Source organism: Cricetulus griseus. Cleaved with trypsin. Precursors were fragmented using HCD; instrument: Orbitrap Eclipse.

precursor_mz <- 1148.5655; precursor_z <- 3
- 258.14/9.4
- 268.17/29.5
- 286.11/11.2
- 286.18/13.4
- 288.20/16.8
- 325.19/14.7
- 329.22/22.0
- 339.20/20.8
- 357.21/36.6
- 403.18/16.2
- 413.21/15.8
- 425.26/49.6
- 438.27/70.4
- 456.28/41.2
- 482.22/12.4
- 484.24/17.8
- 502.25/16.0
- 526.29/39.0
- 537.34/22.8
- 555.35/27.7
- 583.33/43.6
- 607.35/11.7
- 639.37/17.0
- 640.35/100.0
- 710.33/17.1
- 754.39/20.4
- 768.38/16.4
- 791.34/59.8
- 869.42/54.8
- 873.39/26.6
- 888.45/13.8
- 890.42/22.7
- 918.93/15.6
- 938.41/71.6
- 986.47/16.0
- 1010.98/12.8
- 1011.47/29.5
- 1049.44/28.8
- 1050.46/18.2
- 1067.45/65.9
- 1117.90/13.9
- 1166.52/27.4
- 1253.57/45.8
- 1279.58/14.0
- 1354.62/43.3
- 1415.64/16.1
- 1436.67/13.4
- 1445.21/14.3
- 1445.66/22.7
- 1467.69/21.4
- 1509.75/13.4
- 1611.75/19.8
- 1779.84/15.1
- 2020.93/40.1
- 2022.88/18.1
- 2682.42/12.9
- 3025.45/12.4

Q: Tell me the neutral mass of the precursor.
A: Subtract 1.00728 from the m/z and multiply the result by 3: 3442.675 Da.

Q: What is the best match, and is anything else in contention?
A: VVSIGVPVSELLDDPSGPAGSLTSVEFC(+47.98)GGTHLR [strong, 90%]

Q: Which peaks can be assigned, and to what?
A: y(2) = 288.20 | y(3) = 425.26 | y(5) = 583.33 | y(6) = 640.35 | y(7) = 791.34 | y(8) = 938.41 | y(9) = 1067.45 | y(10) = 1166.52 | y(11) = 1253.57 | y(12) = 1354.62 | y(13) = 1467.69 | y(15) = 1611.75 | y(17) = 1779.84 | y(17) 2+ = 890.42 | y(18) 2+ = 918.93 | y(20) = 2020.93 | y(20) 2+ = 1010.98 | y(28) 2+ = 1445.21 | b(3) = 286.18 | b(5) = 456.28 | b(6) = 555.35 | y(9)-H2O = 1049.44 | y(28)-NH3 2+ = 1436.67 | b(3)-H2O = 268.17 | b(5)-H2O = 438.27 | b(6)-H2O = 537.34 | int SIG = 258.14 | int VSIG = 357.21 | int PVSELL = 639.37

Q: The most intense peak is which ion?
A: The peak at m/z 640.35 comes from y(6), that is, the last 6 residues (GGTHLR), charge 1+.